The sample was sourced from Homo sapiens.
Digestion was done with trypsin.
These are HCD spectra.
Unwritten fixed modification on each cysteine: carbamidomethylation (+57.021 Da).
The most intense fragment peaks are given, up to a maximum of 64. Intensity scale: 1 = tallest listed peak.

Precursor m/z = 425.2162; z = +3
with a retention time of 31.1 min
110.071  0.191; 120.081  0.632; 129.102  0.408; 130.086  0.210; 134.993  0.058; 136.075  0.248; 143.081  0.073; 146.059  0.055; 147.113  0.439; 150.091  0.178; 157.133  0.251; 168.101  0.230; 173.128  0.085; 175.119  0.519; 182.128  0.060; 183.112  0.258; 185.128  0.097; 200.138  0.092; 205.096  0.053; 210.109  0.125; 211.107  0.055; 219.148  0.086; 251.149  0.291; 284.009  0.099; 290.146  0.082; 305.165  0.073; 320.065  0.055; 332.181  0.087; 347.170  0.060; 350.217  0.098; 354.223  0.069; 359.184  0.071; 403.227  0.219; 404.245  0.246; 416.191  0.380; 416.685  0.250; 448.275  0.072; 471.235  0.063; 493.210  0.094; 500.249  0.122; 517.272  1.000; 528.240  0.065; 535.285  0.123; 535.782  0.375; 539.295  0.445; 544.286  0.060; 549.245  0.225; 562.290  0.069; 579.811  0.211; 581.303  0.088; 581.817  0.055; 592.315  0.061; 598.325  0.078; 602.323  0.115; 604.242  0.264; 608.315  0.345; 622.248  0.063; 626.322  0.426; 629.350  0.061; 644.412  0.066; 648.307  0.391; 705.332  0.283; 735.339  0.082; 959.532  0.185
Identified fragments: y1 +R (175.119), y2 +D (290.146), y3 +L (403.227), y4 +N (517.272), y5 +M (648.307), y6 +S (735.339), b5 (539.295), b6 +S (626.322), y4-NH3 (500.249), b4-NH3++ (205.096), b6-H2O (608.315), a6 (598.325)
Leading candidate: RGPDLSMNLDR
Confidence: very strong, 99%
Modifications: none; Precursor error: +1.8 ppm; Cleavages seen: 6 of 10; Protein's organism: Homo sapiens; Order taken from the database: R1-L5